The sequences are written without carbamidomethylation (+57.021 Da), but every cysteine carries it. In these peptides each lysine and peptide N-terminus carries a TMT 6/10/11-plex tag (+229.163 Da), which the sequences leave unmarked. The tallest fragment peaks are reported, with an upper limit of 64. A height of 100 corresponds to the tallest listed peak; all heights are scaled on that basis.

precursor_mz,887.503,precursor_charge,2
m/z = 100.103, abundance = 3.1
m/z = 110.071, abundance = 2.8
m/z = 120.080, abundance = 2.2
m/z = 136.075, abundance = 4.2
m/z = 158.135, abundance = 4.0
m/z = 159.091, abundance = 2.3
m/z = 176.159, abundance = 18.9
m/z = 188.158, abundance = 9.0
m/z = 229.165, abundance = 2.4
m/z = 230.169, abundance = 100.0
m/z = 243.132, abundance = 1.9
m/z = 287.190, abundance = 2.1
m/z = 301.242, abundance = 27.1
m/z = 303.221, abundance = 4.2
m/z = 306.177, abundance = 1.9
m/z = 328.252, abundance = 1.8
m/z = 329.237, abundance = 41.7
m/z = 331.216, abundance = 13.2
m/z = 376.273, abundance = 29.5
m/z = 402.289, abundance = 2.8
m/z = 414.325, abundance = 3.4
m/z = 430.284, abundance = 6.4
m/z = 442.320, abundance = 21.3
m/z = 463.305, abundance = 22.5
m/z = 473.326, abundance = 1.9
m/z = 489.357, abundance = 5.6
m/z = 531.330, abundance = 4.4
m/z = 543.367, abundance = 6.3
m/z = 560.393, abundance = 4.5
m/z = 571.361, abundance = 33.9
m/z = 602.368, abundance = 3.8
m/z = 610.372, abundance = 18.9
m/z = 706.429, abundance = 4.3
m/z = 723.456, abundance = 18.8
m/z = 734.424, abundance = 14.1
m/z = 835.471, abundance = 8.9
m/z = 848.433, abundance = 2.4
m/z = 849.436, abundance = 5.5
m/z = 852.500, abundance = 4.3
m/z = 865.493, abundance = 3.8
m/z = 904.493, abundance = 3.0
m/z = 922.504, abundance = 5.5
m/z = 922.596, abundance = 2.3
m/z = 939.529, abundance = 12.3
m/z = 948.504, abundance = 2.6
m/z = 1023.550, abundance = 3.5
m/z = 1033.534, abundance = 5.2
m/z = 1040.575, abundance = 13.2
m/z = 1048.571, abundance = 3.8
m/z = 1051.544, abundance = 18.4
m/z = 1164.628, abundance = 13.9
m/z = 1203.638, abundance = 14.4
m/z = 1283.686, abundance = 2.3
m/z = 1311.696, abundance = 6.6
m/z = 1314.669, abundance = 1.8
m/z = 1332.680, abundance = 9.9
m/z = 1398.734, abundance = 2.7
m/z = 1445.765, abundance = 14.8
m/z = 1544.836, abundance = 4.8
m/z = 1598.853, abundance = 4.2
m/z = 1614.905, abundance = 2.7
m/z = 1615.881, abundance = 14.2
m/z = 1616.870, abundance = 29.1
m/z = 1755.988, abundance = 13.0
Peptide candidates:
1) VLEYTSELFSK (firm)
Calculated mass: 1772.9966 Da
Share of listed intensity explained: 72%
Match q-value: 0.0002
From protein: Vacuolar protein sorting-associated protein 35 (NEMVEDRAFT_v1g161846, A7RRD4)
Protein positions: 344-354
Protein's organism: Nematostella vectensis
Observed mass: 1772.991 Da
Order not fixed by the main ion series: none
Fragment assignments: 376.27 [y1] | 463.31 [y2] | 610.37 [y3] | 723.46 [y4] | 852.50 [y5] | 939.53 [y6] | 1040.58 [y7] | 1203.64 [y8] | 1332.68 [y9] | 1445.77 [y10] | 329.24 [b1] | 442.32 [b2] | 571.36 [b3] | 734.42 [b4] | 835.47 [b5] | 922.50 [b6] | 1051.54 [b7] | 1164.63 [b8] | 1311.70 [b9] | 1398.73 [b10] | 706.43 [y4-NH3] | 1023.55 [y7-NH3] | 1314.67 [y9-H2O] | 904.49 [b6-H2O] | 1033.53 [b7-H2O] | 301.24 [a1] | 414.33 [a2] | 543.37 [a3] | 243.13 [internal-LE] | 120.08 [imm. F] | 136.08 [imm. Y] | 230.17 [intact tag]

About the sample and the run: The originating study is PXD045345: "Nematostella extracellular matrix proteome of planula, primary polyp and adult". The sample derives from Nematostella vectensis. Experimental condition: material: decellularized mesoglea (extracellular matrix). The protease here was trypsin. Recorded on Q Exactive.